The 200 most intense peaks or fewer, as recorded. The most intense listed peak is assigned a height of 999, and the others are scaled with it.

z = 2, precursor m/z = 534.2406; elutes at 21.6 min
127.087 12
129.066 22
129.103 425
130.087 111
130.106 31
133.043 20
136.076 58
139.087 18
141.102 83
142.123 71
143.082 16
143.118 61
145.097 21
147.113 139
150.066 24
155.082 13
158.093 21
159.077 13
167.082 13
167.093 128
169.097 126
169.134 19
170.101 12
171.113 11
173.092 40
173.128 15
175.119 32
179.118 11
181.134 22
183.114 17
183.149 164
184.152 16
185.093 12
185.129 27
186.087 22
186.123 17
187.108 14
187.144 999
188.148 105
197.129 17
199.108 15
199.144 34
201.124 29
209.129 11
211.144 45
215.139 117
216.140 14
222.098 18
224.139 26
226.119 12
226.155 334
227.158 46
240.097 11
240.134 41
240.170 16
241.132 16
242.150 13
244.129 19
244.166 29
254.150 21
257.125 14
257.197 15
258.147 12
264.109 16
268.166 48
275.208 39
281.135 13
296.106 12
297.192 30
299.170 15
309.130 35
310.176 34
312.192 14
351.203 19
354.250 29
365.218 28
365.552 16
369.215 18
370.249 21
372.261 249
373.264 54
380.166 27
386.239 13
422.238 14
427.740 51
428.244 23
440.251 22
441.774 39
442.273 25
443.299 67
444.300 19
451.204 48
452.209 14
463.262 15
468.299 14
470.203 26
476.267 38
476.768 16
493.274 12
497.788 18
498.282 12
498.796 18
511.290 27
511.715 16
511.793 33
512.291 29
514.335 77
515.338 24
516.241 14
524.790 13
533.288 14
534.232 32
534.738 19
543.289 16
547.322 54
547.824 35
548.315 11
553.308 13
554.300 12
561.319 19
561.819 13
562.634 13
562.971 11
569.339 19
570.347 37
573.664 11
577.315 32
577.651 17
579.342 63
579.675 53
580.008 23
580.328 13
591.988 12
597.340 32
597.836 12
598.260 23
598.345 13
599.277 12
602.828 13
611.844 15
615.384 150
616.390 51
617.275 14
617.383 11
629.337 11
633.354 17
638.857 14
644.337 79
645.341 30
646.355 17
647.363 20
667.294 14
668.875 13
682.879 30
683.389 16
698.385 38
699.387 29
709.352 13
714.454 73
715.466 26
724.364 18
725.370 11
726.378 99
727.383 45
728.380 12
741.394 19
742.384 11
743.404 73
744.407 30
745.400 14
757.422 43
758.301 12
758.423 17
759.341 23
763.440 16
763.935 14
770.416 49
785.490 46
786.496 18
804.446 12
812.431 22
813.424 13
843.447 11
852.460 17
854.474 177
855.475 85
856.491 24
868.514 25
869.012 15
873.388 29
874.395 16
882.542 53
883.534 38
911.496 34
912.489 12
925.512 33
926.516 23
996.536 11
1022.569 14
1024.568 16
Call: [Carbamidomethyl]-HNAAFC[Carbamidomethyl]YK
Conf.: 0.35
Alternatives: none
Observed mass: 1066.467 Da
Assigned peaks: 129.10: y1-H2O, 147.11: y1, 167.09: a1, 130.09: y1-NH3, 136.08: immonium Y, 451.20: b4, 309.13: b2, 310.18: y2, 130.11: y1-H2O 13C, 873.39: y7, 380.17: b3, 470.20: y3, 598.26: b5, 759.34: y6, 133.04: immonium C(cam), 874.40: y7 13C, 617.28: y4, 452.21: b4 13C, 281.14: a2, 758.30: b6

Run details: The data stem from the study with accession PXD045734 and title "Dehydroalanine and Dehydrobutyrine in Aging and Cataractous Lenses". The sample was prepared from Homo sapiens. Recorded for this sample: material: lens fiber cells; extract: urea-insoluble fraction. Peptides were produced with trypsin as the protease. For these measurements the instrument was Q Exactive and fragmentation was done by HCD.